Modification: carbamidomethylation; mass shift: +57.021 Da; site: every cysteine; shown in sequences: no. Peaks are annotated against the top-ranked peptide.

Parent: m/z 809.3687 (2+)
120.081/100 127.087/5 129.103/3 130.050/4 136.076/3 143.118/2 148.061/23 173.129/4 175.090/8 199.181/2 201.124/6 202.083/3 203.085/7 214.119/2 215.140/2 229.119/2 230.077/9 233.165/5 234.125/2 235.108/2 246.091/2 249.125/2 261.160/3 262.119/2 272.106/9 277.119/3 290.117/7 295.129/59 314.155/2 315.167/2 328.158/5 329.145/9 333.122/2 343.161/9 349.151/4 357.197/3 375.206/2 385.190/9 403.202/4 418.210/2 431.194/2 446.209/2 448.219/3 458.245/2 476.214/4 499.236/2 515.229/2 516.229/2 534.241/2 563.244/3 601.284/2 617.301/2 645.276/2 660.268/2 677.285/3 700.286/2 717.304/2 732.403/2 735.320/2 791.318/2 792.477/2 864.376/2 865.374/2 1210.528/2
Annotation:
148.06,y1
295.13,y2
203.09,b2
290.12,b3
403.20,b4
534.24,b5
735.32,b7
1210.53,b11
130.05,y1-H2O
277.12,y2-H2O
272.11,b3-H2O
385.19,b4-H2O
516.23,b5-H2O
717.30,b7-H2O
864.38,b8-H2O
175.09,a2
262.12,a3
375.21,a4
173.13,internal SI-CO
201.12,internal SI
202.08,internal NS
214.12,internal VN
229.12,internal DI
230.08,internal ND
233.17,internal IF-CO
235.11,internal SF
246.09,internal MN
261.16,internal IF
329.15,internal VND
333.12,internal MNS
343.16,internal NDI
349.15,internal NSF
446.21,internal SIMN
448.22,internal NSFV
476.21,internal FVND
120.08,imm F
First choice: AMSIMNSFVNDIFE - confident
Monoisotopic mass: 1616.7215 Da
Error: +0.9 ppm
Explained intensity: 84%
Backbone bonds with an ion: 8 of 13
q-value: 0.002
Termini: one end was not made by the enzyme

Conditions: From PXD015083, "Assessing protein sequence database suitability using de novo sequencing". Sample details: organism: Leucoraja erinacea (little skate); material: ampullae of Lorenzini hydrogel; extract: tryptic digest, MCX solid phase extraction. Protein cleavage by trypsin. The peptide ions were fragmented by HCD.